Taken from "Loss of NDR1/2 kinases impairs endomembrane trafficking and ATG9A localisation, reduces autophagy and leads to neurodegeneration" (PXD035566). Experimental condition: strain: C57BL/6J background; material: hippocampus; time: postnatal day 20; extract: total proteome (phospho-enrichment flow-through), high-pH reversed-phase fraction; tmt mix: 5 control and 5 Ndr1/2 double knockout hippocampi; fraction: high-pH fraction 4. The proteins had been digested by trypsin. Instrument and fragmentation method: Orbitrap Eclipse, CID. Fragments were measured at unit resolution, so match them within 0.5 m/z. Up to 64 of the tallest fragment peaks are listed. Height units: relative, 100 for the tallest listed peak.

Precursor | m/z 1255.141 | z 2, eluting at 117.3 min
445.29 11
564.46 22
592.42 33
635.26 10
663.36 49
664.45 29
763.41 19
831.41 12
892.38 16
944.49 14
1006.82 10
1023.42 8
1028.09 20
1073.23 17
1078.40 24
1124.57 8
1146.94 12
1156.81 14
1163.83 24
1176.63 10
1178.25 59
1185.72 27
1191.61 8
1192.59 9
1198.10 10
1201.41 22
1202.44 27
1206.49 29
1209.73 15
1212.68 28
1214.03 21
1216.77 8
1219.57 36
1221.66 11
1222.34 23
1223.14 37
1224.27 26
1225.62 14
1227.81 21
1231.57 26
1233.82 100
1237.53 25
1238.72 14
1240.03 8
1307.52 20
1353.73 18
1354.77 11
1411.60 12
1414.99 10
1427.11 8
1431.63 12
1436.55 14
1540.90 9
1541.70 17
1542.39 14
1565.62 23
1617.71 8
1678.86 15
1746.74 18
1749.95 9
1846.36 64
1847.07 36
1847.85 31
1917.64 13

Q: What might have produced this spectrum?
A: (+229.16)-TNFAPALEETQWEVC(+57.02)QK(+229.16)
Probability: 99%
Next best: none in contention

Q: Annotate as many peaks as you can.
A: b2 at 445.29, a3 at 564.46, b3 at 592.42, a4 at 635.26, b4 at 663.36, y4 at 763.41, b6 at 831.41, y5 at 892.38, b7 at 944.49, y6 at 1078.40, b9-NH3 at 1185.72, b9 at 1202.44, y7 at 1206.49, y8 at 1307.52, b11 at 1431.63, y9 at 1436.55, y10 at 1565.62, b12 at 1617.71, y11 at 1678.86, b13 at 1746.74, y12 at 1749.95, y13 at 1847.07

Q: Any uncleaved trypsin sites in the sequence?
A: There are none.

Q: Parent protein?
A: Leucine zipper putative tumor suppressor 1 (Lzts1, P60853), residues 369 to 385.

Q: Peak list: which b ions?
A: b2, b3, b4, b6, b7, b9, b11, b12 and b13.

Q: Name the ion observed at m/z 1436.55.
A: The peak at m/z 1436.55 is y9: the last 9 residues (ETQWEVCQK), charge 1+.